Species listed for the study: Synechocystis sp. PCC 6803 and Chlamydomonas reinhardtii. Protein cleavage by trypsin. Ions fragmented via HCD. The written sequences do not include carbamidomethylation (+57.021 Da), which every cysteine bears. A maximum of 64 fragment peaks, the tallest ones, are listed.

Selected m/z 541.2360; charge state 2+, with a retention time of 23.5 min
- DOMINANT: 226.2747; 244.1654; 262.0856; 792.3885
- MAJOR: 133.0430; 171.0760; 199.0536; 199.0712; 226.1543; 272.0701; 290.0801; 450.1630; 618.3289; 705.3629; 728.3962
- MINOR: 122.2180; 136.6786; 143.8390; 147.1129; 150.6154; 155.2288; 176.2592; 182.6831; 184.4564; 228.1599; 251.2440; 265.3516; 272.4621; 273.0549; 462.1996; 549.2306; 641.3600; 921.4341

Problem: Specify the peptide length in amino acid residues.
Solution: Its length is 10 residues.

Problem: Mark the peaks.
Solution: a1 (133.0430), y1 (147.1129), y2-18 (226.1543), y2 (244.1654), a2 (262.0856), b2-18 (272.0701), b2 (290.0801), y6 (618.3289), y7-64 (641.3600), y7 (705.3629), y8-64 (728.3962), y8 (792.3885), y9 (921.4341)

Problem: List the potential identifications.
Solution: {"CESSGAM(ox)VPK": "very strong, 99%"}

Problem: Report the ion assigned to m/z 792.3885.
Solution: Identity of m/z 792.3885: y8 - the last 8 residues (SSGAMVPK), charge 1+.

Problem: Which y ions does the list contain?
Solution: y1, y2, y6, y7, y8 and y9.

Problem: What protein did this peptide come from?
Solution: 40S ribosomal protein S26 (CHLRE_16g682300v5, A0A2K3CV04, Chlamydomonas reinhardtii), residues 23 to 32.